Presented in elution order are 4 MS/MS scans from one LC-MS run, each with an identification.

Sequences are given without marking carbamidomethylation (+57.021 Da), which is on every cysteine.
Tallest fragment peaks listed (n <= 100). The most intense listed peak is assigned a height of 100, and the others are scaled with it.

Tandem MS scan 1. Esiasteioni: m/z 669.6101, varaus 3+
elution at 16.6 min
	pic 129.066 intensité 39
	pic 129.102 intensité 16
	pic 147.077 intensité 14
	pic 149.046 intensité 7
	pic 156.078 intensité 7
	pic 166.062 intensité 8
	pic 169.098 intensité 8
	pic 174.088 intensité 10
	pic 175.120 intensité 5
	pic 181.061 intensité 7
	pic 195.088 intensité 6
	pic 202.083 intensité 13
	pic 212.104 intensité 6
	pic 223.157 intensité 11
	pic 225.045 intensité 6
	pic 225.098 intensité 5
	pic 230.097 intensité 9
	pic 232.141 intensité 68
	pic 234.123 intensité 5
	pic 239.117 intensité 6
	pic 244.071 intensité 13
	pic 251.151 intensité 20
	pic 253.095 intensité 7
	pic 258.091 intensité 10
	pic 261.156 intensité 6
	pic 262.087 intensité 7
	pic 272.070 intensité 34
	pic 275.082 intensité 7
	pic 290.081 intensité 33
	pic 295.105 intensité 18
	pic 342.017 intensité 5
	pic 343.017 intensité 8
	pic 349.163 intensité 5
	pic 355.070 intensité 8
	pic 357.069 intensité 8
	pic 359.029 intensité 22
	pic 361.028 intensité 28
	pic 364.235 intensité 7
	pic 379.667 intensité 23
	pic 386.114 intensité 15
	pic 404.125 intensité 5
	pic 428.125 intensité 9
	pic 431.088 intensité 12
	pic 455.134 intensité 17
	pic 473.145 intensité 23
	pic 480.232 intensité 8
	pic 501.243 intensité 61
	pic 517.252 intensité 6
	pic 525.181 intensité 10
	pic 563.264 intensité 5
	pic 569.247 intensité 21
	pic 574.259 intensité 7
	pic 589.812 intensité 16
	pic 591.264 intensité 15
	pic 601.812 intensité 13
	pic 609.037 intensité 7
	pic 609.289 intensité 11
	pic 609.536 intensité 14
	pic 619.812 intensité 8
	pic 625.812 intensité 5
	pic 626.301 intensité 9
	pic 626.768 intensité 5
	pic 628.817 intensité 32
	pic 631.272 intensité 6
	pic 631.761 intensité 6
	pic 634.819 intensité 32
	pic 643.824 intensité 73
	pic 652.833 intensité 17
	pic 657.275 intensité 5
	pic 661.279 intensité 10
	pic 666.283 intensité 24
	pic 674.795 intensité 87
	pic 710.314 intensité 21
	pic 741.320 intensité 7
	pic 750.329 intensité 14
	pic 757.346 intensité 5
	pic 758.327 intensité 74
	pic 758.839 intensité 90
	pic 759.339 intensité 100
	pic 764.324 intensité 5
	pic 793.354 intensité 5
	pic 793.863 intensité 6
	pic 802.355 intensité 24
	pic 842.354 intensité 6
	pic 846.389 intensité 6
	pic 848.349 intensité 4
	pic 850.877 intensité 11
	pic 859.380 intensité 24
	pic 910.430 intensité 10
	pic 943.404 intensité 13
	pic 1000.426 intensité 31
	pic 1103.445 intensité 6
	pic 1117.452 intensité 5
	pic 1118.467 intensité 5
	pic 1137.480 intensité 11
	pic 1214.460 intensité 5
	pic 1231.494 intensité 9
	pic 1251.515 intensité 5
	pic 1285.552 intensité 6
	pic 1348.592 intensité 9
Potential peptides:
1) ECNSPAPNHGGQPCPGDGR	99%
Calculated mass: 2005.8119 Da
Backbone bonds with an ion: 14 of 18
Matched peaks: y1 (175.12), y2 (232.14), y3(2+) (174.09), y5 (501.24), y6 (661.28), y7 (758.33), y7(2+) (379.67), y9 (943.40), y10 (1000.43), y11 (1137.48), y11(2+) (569.25), y13 (1348.59), y13(2+) (674.80), y14(2+) (710.31), y15(2+) (758.84), y16(2+) (802.36), y17(2+) (859.38), b2 (290.08), b3 (404.13), y13-NH3(2+) (666.28), y15-NH3(2+) (750.33), y16-H2O(2+) (793.35), b2-H2O (272.07), b3-H2O (386.11), b4-H2O (473.15), b11-H2O (1103.45), b12-H2O (1231.49), a2 (262.09), internal-PA (169.10), internal-HG (195.09), internal-NS (202.08), internal-PN (212.10), internal-PC-CO (230.10), internal-PC (258.09), internal-CN (275.08), internal-PNH (349.16), internal-PAPNH (517.25), internal-PNHGGQ (591.26), y15(2+) 13C (759.34)

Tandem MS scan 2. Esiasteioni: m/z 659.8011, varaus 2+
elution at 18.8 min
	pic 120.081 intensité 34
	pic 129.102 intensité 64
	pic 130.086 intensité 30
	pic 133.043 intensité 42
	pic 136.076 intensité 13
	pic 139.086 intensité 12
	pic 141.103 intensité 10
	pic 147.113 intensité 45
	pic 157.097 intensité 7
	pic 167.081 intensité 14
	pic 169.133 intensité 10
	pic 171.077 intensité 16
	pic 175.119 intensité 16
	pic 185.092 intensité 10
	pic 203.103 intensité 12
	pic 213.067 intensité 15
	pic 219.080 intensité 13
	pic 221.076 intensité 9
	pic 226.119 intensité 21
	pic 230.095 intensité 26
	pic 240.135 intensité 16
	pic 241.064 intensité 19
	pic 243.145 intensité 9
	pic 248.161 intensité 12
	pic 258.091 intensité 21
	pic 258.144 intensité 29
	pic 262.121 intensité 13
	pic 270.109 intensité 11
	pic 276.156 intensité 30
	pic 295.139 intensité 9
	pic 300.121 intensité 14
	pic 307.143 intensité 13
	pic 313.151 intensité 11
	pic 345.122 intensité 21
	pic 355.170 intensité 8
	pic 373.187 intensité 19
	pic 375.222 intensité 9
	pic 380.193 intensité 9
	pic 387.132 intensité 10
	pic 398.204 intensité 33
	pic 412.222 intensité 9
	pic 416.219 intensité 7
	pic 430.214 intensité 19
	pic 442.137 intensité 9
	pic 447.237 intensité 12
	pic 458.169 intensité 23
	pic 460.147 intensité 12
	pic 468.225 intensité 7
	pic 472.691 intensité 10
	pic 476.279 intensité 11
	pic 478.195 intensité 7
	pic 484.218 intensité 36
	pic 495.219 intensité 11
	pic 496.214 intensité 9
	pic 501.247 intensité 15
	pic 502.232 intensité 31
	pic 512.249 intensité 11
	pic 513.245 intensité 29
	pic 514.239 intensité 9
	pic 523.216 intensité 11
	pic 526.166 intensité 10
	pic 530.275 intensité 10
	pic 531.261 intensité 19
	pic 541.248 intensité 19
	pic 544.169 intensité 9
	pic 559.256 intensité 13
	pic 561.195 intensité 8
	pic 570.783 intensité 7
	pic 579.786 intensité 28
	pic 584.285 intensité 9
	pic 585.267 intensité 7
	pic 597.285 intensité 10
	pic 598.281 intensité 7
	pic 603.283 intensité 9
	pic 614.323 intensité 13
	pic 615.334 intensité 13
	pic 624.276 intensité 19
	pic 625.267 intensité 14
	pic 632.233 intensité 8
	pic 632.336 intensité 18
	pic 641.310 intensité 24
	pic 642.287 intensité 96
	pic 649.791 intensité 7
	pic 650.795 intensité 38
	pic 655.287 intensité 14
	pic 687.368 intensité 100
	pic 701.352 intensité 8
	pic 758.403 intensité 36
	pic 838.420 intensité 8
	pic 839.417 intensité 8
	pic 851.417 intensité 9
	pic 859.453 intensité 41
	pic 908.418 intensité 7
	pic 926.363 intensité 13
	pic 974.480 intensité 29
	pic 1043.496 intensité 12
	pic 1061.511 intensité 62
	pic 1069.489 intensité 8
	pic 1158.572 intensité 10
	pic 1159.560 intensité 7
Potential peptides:
1) CPSDTAPNTVEK	99%
Calculated mass: 1317.5871 Da
Backbone bonds with an ion: 9 of 11
Protein match: A disintegrin and metalloproteinase with thrombospondin motifs 13 (adamts13, A0A8C4IU10)
Organism: Dicentrarchus labrax
Matched peaks: y1 (147.11), y2 (276.16), y3 (375.22), y6 (687.37), y7 (758.40), y8 (859.45), y9 (974.48), y10 (1061.51), y10(2+) (531.26), y11 (1158.57), y11(2+) (579.79), b2 (258.09), b3 (345.12), b4 (460.15), b5 (561.20), b6 (632.23), y1-H2O (129.10), y1-NH3 (130.09), y2-H2O (258.14), y10-H2O (1043.50), y11-H2O(2+) (570.78), b4-H2O (442.14), b9-H2O (926.36), a1 (133.04), a2 (230.10), prec-H2O(2+) (650.80), internal-PNT-H2O (295.14), internal-PSD (300.12), internal-PNT (313.15), internal-PNTV (412.22)

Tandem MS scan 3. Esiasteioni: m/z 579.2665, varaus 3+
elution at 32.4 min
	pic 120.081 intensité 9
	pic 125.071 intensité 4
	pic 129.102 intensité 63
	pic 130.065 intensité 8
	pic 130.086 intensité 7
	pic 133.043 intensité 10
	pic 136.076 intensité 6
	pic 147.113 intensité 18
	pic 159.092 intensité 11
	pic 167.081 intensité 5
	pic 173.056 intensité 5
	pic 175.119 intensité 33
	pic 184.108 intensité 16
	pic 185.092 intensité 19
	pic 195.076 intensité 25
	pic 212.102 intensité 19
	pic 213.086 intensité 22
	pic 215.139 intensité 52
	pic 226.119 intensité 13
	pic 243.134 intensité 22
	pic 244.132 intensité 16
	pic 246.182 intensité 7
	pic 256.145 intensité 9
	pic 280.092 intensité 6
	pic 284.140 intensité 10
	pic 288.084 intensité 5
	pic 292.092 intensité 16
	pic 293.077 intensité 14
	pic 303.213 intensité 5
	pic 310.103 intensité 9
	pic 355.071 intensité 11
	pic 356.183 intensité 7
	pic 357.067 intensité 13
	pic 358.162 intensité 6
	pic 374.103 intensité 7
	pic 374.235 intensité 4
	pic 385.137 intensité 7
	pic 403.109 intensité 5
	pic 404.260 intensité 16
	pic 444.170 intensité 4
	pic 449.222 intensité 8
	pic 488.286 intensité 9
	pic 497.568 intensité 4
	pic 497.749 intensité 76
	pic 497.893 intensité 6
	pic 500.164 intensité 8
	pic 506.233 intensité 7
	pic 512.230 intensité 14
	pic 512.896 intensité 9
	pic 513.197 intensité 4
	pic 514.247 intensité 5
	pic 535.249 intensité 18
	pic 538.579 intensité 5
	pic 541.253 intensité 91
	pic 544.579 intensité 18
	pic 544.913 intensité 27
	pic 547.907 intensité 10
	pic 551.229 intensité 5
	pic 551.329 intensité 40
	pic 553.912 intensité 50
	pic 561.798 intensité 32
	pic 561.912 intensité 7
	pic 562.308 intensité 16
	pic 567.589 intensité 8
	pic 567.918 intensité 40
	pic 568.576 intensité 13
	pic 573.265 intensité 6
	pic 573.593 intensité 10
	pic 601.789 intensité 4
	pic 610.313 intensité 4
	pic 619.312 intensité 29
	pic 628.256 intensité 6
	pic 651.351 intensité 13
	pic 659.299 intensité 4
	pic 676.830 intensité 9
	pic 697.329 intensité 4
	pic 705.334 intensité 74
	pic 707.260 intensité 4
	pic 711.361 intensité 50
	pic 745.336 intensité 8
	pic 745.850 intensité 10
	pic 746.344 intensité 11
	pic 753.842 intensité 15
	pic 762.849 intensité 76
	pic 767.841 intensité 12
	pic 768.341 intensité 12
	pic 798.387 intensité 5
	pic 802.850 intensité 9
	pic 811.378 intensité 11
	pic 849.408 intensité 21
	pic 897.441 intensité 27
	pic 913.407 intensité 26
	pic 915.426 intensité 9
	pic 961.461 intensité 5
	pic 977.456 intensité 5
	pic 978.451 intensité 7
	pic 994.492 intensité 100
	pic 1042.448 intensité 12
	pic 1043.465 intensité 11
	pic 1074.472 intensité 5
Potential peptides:
1) NPDGDDKPWCFTKR	99%
Calculated mass: 1734.7784 Da
Backbone bonds with an ion: 13 of 13
Matched peaks: y1 (175.12), y2 (303.21), y3 (404.26), y4 (551.33), y5 (711.36), y5(2+) (356.18), y6 (897.44), y6(2+) (449.22), y7 (994.49), y7(2+) (497.75), y8(2+) (561.80), y9(2+) (619.31), y10(2+) (676.83), y11(2+) (705.33), y12(2+) (762.85), y13(2+) (811.38), y13(3+) (541.25), b2 (212.10), y7-NH3 (977.46), y9-H2O(2+) (610.31), y12-H2O(2+) (753.84), b2-NH3 (195.08), b3-NH3 (310.10), a2 (184.11), prec-H2O(3+) (573.27), prec-NH3(3+) (573.59), internal-DG (173.06), internal-PD-CO (185.09), internal-PD (213.09), internal-PW-CO (256.15), internal-PW (284.14), internal-DGD (288.08), internal-PDGD (385.14), internal-DGDD (403.11), internal-PWC (444.17), internal-PDGDD (500.16), internal-PDGDDK (628.26), imm(F) (120.08), imm(C(cam)) (133.04), imm(W) (159.09)
Probable second peptide in the scan: LEDM[+15.9949]YNQVK/2 at m/z 578.27, with y1 (147.11), b2 (243.13), y2 (246.18), b3 (358.16), y4 (488.29), y7 (913.41), y8 (1042.45)

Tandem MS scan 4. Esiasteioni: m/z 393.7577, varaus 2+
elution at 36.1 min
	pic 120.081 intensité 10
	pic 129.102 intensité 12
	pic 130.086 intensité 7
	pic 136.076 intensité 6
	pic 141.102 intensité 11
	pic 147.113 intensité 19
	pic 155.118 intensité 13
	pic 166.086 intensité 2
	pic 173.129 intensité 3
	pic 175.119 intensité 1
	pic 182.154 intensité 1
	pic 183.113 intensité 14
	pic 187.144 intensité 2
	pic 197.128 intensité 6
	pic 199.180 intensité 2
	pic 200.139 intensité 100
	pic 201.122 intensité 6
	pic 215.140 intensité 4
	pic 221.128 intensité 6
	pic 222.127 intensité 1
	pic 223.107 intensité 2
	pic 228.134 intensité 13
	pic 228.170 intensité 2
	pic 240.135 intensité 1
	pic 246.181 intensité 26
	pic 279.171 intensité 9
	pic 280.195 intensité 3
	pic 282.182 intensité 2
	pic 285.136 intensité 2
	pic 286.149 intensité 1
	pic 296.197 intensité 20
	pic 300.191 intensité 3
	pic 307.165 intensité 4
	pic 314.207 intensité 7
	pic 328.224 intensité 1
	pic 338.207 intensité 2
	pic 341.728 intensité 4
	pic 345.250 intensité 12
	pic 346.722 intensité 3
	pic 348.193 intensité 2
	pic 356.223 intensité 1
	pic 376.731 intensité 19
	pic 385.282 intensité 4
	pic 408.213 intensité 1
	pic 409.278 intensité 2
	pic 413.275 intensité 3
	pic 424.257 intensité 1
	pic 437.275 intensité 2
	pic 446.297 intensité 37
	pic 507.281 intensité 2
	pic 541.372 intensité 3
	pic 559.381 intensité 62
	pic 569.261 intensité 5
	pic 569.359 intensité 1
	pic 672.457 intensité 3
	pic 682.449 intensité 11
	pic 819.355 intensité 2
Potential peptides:
1) NIITVVK	99%
Calculated mass: 785.5011 Da
Backbone bonds with an ion: 5 of 6
Protein match: Vitellogenin domain-containing protein (apobb.1, A0A8C4GX89)
Organism: Dicentrarchus labrax
Matched peaks: y1 (147.11), y2 (246.18), y3 (345.25), y4 (446.30), y5 (559.38), y5(2+) (280.20), b2 (228.13), y1-H2O (129.10), y1-NH3 (130.09), y2-H2O (228.17), y3-NH3 (328.22), y4-NH3(2+) (215.14), y5-H2O (541.37), b4-H2O (424.26), a2 (200.14), internal-TV-CO (173.13), internal-TV-H2O (183.11), internal-TV (201.12), internal-TVV-H2O (282.18), internal-ITV-H2O (296.20), internal-TVV (300.19), internal-ITV (314.21), internal-ITVV (413.28)

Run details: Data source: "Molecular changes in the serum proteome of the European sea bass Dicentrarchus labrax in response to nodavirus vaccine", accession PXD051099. Source organism: Dicentrarchus labrax. Sample details: material: blood serum. Peptides were generated by digestion with trypsin. Data acquired on Orbitrap Exploris 480.